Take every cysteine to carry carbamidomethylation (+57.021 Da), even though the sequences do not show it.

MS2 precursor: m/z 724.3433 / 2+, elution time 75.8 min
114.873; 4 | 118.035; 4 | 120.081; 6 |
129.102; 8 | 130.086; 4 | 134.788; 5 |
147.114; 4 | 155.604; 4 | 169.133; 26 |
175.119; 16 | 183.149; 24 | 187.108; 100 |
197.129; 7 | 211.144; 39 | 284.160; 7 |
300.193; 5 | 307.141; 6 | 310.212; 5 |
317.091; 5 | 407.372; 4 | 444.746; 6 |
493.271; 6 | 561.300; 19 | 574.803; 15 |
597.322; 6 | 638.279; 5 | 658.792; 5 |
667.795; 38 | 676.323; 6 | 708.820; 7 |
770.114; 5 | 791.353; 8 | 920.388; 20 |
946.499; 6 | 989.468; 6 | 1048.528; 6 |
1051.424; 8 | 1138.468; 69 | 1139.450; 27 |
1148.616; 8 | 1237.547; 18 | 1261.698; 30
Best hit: LPVSMEDDGLSER - very strong, 99%
Mods: none
Elemental formula: C59H98N16O24S
Monoisotopic mass: 1446.6661 Da
Error: +4.1 ppm
Share of listed intensity explained: 68%
Cleavages seen: 9 of 12
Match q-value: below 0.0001
Order not fixed by the main ion series: G9-E12
Identified fragments:
114.873; 4 = ? | 118.035; 4 = ? | 120.081; 6 = ? |
129.102; 8 = ? | 130.086; 4 = ? | 134.788; 5 = ? |
147.114; 4 = ? | 155.604; 4 = ? | 169.133; 26 = internal PV-CO |
175.119; 16 = y1 | 183.149; 24 = a2 | 187.108; 100 = internal VS |
197.129; 7 = internal PV | 211.144; 39 = b2 | 284.160; 7 = internal PVS |
300.193; 5 = ? | 307.141; 6 = ? | 310.212; 5 = b3 |
317.091; 5 = ? | 407.372; 4 = ? | 444.746; 6 = ? |
493.271; 6 = ? | 561.300; 19 = y5 | 574.803; 15 = ? |
597.322; 6 = ? | 638.279; 5 = ? | 658.792; 5 = y12-H2O++ |
667.795; 38 = y12++ | 676.323; 6 = y6 | 708.820; 7 = ? |
770.114; 5 = ? | 791.353; 8 = y7 | 920.388; 20 = y8 |
946.499; 6 = ? | 989.468; 6 = ? | 1048.528; 6 = ? |
1051.424; 8 = y9 | 1138.468; 69 = y10 | 1139.450; 27 = ? |
1148.616; 8 = ? | 1237.547; 18 = y11 | 1261.698; 30 = ?

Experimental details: Sample organism: Mus musculus. The sample: strain: EMT6; tumor type: breast cancer; extract: membrane-enriched fraction. Enzymatic digestion was performed using trypsin. Mass spectrometer: Q Exactive. Fragmentation method: HCD.